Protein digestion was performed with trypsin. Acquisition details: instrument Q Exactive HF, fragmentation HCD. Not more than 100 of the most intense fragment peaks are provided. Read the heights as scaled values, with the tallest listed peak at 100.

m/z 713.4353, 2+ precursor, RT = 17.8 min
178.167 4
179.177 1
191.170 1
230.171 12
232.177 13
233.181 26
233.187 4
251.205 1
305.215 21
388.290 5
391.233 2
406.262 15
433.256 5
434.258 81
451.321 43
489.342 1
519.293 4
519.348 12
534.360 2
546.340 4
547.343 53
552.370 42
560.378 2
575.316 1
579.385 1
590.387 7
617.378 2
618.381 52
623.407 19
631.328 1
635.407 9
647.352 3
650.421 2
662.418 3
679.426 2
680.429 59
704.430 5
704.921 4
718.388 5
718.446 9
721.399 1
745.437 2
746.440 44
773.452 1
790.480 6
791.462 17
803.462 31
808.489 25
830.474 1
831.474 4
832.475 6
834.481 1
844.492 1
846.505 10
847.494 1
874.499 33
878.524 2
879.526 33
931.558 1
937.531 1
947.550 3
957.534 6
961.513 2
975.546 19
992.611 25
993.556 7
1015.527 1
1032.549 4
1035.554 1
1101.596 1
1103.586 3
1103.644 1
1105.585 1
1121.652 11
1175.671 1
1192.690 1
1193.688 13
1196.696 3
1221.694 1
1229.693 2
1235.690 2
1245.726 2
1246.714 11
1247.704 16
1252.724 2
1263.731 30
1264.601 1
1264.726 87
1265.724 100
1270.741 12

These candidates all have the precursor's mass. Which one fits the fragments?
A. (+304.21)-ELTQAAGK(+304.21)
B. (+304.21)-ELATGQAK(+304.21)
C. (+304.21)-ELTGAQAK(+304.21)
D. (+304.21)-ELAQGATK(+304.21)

(+304.21)-ELAQGATK(+304.21) (D). For the b and y ions, the match counts are 9 for A, 9 for B, 7 for C and 14 for D.

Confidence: very strong
Identified fragments: 434.258 b1, 680.429 y4, 547.343 b2, 618.381 b3, 746.440 b4, 451.321 y1, 552.370 y2, 874.499 b6, 879.526 y6, 803.462 b5, 992.611 y7, 808.489 y5, 305.215 tag ion, 975.546 b7, 623.407 y3, 791.462 y5-NH3, 406.262 a1, 519.348 a2, 846.505 a6, 718.446 a4, 590.387 a3, 790.480 y5-H2O, 957.534 b7-H2O, 704.430 prec-H2O²⁺, 704.921 prec-NH3²⁺, 662.418 y4-H2O, 947.550 a7, 534.360 y2-H2O